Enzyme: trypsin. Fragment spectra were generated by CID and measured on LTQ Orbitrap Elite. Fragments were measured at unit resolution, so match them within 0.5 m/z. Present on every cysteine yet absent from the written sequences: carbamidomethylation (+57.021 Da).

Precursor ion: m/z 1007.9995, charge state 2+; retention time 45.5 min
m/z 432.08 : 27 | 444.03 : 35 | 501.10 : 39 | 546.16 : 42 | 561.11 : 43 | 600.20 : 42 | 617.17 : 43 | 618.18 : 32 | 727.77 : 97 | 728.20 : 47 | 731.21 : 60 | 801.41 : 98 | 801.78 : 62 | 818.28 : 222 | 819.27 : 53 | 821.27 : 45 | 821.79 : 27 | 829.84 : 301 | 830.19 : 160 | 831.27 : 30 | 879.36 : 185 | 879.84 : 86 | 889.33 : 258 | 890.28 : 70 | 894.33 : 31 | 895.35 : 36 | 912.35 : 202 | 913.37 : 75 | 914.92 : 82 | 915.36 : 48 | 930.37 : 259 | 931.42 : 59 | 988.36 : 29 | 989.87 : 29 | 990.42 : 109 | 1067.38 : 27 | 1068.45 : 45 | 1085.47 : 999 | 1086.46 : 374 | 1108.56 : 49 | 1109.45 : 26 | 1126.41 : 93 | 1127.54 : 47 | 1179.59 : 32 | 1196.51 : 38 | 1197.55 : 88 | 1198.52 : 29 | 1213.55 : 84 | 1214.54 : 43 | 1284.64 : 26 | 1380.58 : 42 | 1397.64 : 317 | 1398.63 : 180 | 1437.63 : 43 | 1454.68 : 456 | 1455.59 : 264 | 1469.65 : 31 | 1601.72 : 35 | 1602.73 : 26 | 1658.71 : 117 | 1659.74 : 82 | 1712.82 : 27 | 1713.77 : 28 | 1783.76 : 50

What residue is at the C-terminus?
Arginine, written R.

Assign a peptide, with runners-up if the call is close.
VSAVGFGPSQPVASNANEAGR
Estimated confidence: 0.99

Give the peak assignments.
432.08: y4
546.16: y5
561.11: b6
617.17: y6
727.77: y15(2+)
731.21: y7
801.41: y16(2+)
818.28: y8
819.27: y8 M+1
829.84: y17(2+)
879.36: y18(2+)
889.33: y9
890.28: y9 M+1
912.35: b10-18
914.92: y19(2+)
930.37: b10
931.42: b10 M+1
988.36: y10
1067.38: y11-18
1068.45: y11-17
1085.47: y11
1086.46: y11 M+1
1108.56: b12-18
1126.41: b12
1127.54: b12 M+1
1179.59: b13-18
1196.51: y12-17
1197.55: b13
1198.52: b13 M+1
1213.55: y12
1214.54: y12 M+1
1284.64: b14
1397.64: y14
1437.63: y15-17
1454.68: y15
1455.59: y15 M+1
1469.65: b16
1601.72: y16
1602.73: y16 M+1
1658.71: y17
1659.74: y17 M+1
1712.82: b18
1713.77: b18 M+1
1783.76: b19

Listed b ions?
b6, b10, b12, b13, b14, b16, b18 and b19.

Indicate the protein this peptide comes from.
Cell envelope biogenesis protein OmpA (A4U53_15310, A0A179BX60, Rhizobium leguminosarum), residues 185 to 205 (shared; other genes: 1).

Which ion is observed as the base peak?
You are looking at y11 at m/z 1085.47, which corresponds to the last 11 residues (PVASNANEAGR), charge 1+.

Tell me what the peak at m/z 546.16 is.
m/z 546.16 is assigned as y5, that is, the last 5 residues (NEAGR), charge 1+.